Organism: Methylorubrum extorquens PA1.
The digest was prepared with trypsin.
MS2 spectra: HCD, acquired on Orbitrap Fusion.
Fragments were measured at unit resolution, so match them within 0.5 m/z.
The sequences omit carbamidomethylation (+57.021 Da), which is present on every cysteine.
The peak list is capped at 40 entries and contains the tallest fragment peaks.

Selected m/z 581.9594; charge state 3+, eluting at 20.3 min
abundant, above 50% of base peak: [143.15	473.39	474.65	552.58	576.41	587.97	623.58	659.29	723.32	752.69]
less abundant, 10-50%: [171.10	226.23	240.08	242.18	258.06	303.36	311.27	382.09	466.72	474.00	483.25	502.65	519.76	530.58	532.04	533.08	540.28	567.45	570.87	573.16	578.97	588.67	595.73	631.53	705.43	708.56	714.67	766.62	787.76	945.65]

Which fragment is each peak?
303.36 → y2
945.65 → y8
473.39 → y8^2+
552.58 → y10^2+
587.97 → y11^2+
623.58 → y12^2+
659.29 → y13^2+
723.32 → y14^2+
787.76 → y15^2+
171.10 → b2
578.97 → y11-H2O^2+
143.15 → a2
576.41 → parent-H2O^3+

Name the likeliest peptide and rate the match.
GLEQAAAGTPQSQSDKR 0.99

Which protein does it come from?
Xanthine dehydrogenase family protein subunit M (KEC54_04170, A0AAX3WK62), residues 320 to 336; number of other genes with the same peptide: 2.

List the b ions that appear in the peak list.
b2.

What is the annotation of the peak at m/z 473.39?
The ion observed at m/z 473.39 is y8^2+. It represents the last 8 residues (PQSQSDKR), charge 2+.